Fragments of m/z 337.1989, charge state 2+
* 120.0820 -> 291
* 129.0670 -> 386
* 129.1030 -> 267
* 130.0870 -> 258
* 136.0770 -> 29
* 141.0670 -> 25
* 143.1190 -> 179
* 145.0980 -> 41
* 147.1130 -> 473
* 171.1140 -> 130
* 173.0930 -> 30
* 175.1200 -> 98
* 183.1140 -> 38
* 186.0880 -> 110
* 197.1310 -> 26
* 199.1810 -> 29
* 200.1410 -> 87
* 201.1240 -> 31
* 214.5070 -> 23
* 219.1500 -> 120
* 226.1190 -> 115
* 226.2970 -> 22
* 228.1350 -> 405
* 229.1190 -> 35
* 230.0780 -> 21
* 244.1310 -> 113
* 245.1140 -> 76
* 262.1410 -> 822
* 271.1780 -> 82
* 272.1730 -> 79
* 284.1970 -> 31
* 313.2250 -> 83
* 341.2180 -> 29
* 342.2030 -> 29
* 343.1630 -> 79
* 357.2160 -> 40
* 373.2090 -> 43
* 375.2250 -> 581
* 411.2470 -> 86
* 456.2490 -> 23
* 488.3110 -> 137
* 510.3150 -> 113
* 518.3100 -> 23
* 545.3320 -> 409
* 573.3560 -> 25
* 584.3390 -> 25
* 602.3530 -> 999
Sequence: AGGLLDK [confident, 99%]
Elemental formula: C29H52N8O10; Calculated mass: 672.3806 Da; Mass error: +3.9 ppm; Matched intensity: 77%
Fragment annotation:
y6 602.3530
y2 262.1410
y3 375.2250
y1 147.1130
y5 545.3320
int. GGL 228.1350
b2 129.0670
y1-H2O 129.1030
y1-NH3 130.0870
int. GL-CO 143.1190
y4 488.3110
int. GL 171.1140
y2-H2O 244.1310
b3 186.0880
y2-NH3 245.1140
y3-H2O 357.2160
int. LD 229.1190
int. LD-CO 201.1240
int. GLL 284.1970
int. LLD 342.2030
int. GGLL 341.2180
y6-H2O 584.3390

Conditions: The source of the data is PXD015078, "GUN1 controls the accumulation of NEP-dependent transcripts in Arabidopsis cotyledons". organism=Arabidopsis thaliana. Experimental condition: strain: Col-0; genotype: wild type; material: seedlings (cotyledons); treatment: none (no lincomycin); time: 6 days after sowing; extract: soluble protein fraction. Digestion was done with trypsin. Spectra from Q Exactive.